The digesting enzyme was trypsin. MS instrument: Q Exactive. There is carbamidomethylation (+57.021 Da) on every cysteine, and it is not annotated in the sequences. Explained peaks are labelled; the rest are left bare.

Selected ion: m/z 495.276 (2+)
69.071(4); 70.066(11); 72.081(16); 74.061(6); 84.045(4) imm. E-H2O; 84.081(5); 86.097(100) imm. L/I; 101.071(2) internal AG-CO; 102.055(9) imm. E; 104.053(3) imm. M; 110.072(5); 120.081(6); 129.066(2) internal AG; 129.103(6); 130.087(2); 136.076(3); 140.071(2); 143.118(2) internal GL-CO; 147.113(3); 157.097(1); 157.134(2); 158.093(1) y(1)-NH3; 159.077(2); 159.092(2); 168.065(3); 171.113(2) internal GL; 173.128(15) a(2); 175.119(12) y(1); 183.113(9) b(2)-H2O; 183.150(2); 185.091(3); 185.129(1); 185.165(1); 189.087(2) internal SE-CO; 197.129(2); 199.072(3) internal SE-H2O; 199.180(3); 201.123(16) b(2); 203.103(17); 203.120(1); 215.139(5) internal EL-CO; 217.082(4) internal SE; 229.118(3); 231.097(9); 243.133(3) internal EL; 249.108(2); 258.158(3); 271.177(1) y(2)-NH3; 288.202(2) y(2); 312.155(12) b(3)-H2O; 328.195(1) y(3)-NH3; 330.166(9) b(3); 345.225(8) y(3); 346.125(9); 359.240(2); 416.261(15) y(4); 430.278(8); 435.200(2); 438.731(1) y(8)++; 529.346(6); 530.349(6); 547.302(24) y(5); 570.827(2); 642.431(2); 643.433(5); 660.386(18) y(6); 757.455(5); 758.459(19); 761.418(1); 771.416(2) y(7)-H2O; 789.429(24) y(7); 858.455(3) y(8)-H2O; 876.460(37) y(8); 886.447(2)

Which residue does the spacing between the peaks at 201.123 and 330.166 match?
The separation is 129.043, consistent with glutamate (E) at residue mass 129.043.

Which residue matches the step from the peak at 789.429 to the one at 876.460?
The peaks are 87.031 apart, matching serine (S) with residue mass 87.032.

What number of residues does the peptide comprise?
Residue count: 9.

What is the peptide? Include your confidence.
1. ISELMAGLR (0.99)

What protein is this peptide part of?
histidine kinase (F7D13_03815, A0ABX6EGY3, Methylocystis rosea), residues 230 to 238; it is shared, with other genes numbering 1.

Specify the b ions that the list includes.
b2 and b3.